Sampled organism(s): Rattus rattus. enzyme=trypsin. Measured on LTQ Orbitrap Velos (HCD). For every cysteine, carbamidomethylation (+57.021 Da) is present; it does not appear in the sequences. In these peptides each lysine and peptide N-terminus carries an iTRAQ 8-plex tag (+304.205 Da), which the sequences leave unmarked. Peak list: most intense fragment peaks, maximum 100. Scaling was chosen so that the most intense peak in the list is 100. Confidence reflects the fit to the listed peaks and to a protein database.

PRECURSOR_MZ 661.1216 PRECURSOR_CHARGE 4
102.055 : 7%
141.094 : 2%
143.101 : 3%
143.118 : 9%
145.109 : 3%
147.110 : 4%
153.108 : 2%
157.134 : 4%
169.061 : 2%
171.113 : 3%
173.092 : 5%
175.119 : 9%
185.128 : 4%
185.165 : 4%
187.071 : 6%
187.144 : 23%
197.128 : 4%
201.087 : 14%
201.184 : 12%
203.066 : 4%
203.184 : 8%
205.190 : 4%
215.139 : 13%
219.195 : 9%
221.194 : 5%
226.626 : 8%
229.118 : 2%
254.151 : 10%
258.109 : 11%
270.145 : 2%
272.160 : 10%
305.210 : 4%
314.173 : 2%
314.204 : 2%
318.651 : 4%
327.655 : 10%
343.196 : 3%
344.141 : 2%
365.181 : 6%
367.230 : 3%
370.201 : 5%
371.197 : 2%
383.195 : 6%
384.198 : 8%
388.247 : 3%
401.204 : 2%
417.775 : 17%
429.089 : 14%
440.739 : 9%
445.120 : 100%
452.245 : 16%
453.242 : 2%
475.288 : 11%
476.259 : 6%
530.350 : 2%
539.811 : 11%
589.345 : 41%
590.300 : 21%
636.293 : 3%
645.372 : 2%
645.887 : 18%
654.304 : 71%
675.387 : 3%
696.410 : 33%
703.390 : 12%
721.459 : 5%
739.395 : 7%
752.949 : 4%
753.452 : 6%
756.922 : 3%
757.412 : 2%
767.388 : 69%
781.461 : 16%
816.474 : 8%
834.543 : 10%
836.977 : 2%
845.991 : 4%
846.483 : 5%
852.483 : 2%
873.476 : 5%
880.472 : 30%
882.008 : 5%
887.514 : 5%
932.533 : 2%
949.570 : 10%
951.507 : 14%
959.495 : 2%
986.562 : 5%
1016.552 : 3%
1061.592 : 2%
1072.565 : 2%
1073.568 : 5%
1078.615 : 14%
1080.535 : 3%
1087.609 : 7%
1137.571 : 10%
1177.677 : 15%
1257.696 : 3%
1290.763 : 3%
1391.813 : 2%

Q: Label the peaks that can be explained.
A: y1 +R 175.12, y3 +NK 721.46, y4 +I 834.54, y4²⁺ 417.78, y5 +D 949.57, y5²⁺ 475.29, y6 +E 1078.62, y6²⁺ 539.81, y7 +V 1177.68, y7²⁺ 589.35, y8 +I 1290.76, y8²⁺ 645.89, y9 +T 1391.81, y9²⁺ 696.41, y10²⁺ +I 752.95, y11²⁺ +G 781.46, y12²⁺ +E 845.99, b1 +M[Oxidation] 452.25, b3 +SD 654.30, b4 +I 767.39, b5 +L 880.47, b6 +A 951.51, b8 +EG 1137.57, y6-NH3 1061.59, y12-H2O²⁺ 836.98, b3-CH4SO 590.30, b3-H2O 636.29, b4-CH4SO 703.39, b5-CH4SO 816.47, b6-CH4SO 887.51, b7-CH4SO 1016.55, b8-CH4SO 1073.57, a4 739.40, a5 852.48, int. GI-CO 143.12, int. LA-CO 157.13, int. EG-H2O 169.06, int. GI 171.11, int. AE-CO 173.09, int. LA 185.13, int. EG 187.07, int. IT-CO 187.14, int. IT-H2O 197.13, int. AE 201.09, int. SD 203.07, int. IT 215.14, int. DI 229.12, int. GIT-H2O 254.15, int. AEG 258.11, int. GIT 272.16, int. LAE 314.17, int. TIV 314.20, int. VED 344.14, int. LAEG 371.20, int. EGIT 401.20, Imm-E 102.06, cleaved tag 305.21, b1+i 453.24, y10²⁺+i 753.45, y12²⁺+i 846.48

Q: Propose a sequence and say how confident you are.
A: M[Oxidation]SDILAEGITIVEDINKR (firm)

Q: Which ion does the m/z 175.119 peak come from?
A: mz=175.119; ion=y1; description=the last residue (R), charge 1+

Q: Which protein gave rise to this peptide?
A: Syntaxin-binding protein 2 (Stxbp2, Q62753, Rattus norvegicus), residues 47 to 64.

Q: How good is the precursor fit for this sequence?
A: Calculation gives m/z 661.1227, hence an error of -1.7 ppm.

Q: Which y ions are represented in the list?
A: y1, y3, y4, y5, y6, y7, y8, y9, y10, y11 and y12.